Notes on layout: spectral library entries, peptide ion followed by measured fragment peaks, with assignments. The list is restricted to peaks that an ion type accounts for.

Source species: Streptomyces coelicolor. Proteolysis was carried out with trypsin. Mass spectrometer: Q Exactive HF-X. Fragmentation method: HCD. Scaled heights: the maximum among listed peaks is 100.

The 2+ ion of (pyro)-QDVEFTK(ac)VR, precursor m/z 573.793
- 102.055,14 (imm E)
- 120.081,22 (imm F)
- 126.091,100 (imm K(ac)-NH3)
- 143.118,13 (imm K(ac))
- 175.119,23 (y1)
- 227.065,3 (b2)
- 274.187,11 (y2)
- 298.139,15 (a3)
- 326.133,13 (b3)
- 444.293,14 (y3)
- 455.173,7 (b4)
- 545.340,37 (y4)
- 692.409,40 (y5)
- 803.442,9 (y6-H2O)
- 821.453,14 (y6)
Confidence: 99%

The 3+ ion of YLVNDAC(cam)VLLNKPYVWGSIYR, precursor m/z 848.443
- 136.076,94 (imm Y)
- 159.091,5 (imm W)
- 175.119,10 (y1)
- 185.165,7 (int. LV-CO)
- 186.124,8 (int. VN-CO)
- 213.160,6 (int. LV)
- 214.119,4 (int. VN)
- 230.077,6 (int. ND)
- 243.145,9 (int. NK)
- 249.159,100 (a2)
- 260.106,4 (int. C(cam)V)
- 261.124,4 (int. PY)
- 277.154,67 (b2)
- 301.114,7 (int. NDA)
- 329.145,8 (int. VND)
- 331.141,5 (int. AC(cam)V)
- 338.181,4 (y2)
- 341.219,4 (int. LLN)
- 347.101,3 (int. DAC(cam))
- 373.190,6 (int. C(cam)VL)
- 376.223,4 (b3)
- 400.182,4 (int. VNDA)
- 444.225,4 (int. AC(cam)VL)
- 446.170,5 (int. DAC(cam)V)
- 461.143,6 (int. NDAC(cam))
- 595.320,13 (y5)
- 781.398,20 (y6)
- 804.946,7 (y13++)
- 854.481,4 (y14++)
- 880.468,8 (y7)
- 934.501,6 (y15++)
- 970.018,9 (y16++)
- 970.518,11 (y16++ isotope)
- 1027.529,7 (y17++)
- 1043.535,5 (y8)
- 1076.039,4 (y18-NH3++)
- 1084.553,13 (y18++)
- 1134.091,14 (y19++)
- 1140.583,66 (y9)
- 1268.677,10 (y10)
- 1382.722,15 (y11)
- 1495.802,8 (y12)
- 1608.890,7 (y13)
Confidence: 99%

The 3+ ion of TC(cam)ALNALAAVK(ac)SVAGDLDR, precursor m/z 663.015
- 126.091,100 (imm K(ac)-NH3)
- 143.081,4 (int. AA)
- 143.118,13 (imm K(ac))
- 159.113,8 (int. SV-CO)
- 171.113,6 (int. AV)
- 175.119,38 (y1)
- 187.107,4 (int. SV)
- 240.134,11 (int. K(ac)S-H2O)
- 258.144,8 (int. K(ac)S)
- 262.085,13 (b2)
- 270.180,10 (int. VK(ac))
- 273.119,4 (y2-NH3)
- 290.145,5 (y2)
- 299.171,8 (int. ALN)
- 333.122,15 (b3)
- 339.202,13 (int. VK(ac)S-H2O)
- 341.217,5 (int. AVK(ac))
- 357.214,7 (int. VK(ac)S)
- 370.207,6 (int. ALNA)
- 403.229,30 (y3)
- 446.208,4 (b4)
- 501.764,3 (y9++)
- 518.260,6 (y4)
- 560.247,5 (b5)
- 575.278,53 (y5)
- 613.273,7 (b6-H2O)
- 614.261,12 (b6-NH3)
- 631.286,25 (b6)
- 646.315,77 (y6)
- 726.359,4 (b7-H2O)
- 727.346,9 (b7-NH3)
- 744.371,10 (b7)
- 745.382,35 (y7)
- 797.398,4 (b8-H2O)
- 798.384,9 (b8-NH3)
- 814.402,4 (y8-H2O)
- 815.406,12 (b8)
- 832.415,88 (y8)
- 868.432,6 (b9-H2O)
- 869.425,10 (b9-NH3)
- 886.445,14 (b9)
- 968.490,4 (b10-NH3)
- 984.515,4 (y9-H2O)
- 985.509,11 (b10)
- 1002.521,41 (y9)
- 1101.590,12 (y10)
- 1172.626,7 (y11)
- 1243.669,5 (y12)
Confidence: 99%